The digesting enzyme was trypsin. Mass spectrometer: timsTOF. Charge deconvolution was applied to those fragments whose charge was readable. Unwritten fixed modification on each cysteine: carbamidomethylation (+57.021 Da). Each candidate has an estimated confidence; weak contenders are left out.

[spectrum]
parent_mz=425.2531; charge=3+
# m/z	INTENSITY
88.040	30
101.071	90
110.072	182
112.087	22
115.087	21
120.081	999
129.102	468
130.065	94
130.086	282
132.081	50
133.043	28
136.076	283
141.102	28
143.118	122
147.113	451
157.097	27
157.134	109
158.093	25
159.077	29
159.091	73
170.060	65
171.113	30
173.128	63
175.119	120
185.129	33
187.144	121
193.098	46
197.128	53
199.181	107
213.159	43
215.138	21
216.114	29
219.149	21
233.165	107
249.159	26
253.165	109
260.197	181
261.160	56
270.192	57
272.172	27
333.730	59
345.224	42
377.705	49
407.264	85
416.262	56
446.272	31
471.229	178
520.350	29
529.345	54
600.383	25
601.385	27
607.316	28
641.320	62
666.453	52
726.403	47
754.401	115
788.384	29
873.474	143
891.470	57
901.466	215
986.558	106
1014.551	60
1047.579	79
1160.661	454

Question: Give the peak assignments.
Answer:
imm(F)	120.081
y1-H2O	129.102
y10	1160.661
y1	147.113
y1-NH3	130.086
y2	260.197
b7	754.401
internal-LF-CO	233.165
a2	199.181
a9	986.558
y3	407.264
y9	1047.579
b9	1014.551
internal-LR	270.192
y8	891.470
internal-LF	261.160
b7²⁺	377.705
a7	726.403
y4	520.350
imm(C(cam))	133.043
imm(R-NH3)	112.087

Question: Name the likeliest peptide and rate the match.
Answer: ILRPGGCLFLK
Est. probability: 99%

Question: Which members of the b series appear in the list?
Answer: b7 and b9.

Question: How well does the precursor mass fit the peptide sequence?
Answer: Theoretical m/z 425.2532; mass error -0.1 ppm.

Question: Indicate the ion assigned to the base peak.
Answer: m/z 120.081 is assigned as imm(F), that is, the immonium ion of phenylalanine.

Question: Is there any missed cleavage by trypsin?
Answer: Missed sites: 0.